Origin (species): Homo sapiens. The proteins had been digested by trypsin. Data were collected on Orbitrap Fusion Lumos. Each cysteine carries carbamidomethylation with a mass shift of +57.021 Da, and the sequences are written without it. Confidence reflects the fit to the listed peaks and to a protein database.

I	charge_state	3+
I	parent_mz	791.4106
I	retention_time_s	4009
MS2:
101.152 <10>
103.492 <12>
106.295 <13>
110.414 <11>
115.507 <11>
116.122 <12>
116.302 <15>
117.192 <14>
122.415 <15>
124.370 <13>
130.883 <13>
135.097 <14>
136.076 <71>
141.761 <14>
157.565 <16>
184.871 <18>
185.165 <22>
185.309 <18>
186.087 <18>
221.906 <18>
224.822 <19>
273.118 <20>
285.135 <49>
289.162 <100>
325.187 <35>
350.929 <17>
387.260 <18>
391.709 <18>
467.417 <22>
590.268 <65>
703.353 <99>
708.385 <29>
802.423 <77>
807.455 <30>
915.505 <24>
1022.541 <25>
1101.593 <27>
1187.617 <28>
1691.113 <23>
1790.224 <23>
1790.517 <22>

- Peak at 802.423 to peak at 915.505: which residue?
  The residue mass of leucine or isoleucine (L/I) is 113.084, which matches the gap of 113.082.

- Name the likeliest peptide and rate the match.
  - FHPNLVVGGTYSGQIVLWDNR (prob. 0.99)

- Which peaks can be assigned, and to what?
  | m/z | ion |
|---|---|
| 289.162 | y2 |
| 590.268 | y4 |
| 703.353 | y5 |
| 802.423 | y6 |
| 915.505 | y7 |
| 1187.617 | y10 |
| 285.135 | b2 |
| 708.385 | b6 |
| 807.455 | b7 |
| 1022.541 | b10 |
| 186.087 | int(GQ) |
| 273.118 | int(SGQ) |
| 325.187 | int(PNL) |
| 136.076 | imm(Y) |

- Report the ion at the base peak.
  The peak at m/z 289.162 is the ion y2, which here means the last 2 residues (NR), charge 1+.

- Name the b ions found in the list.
  b2, b6, b7 and b10.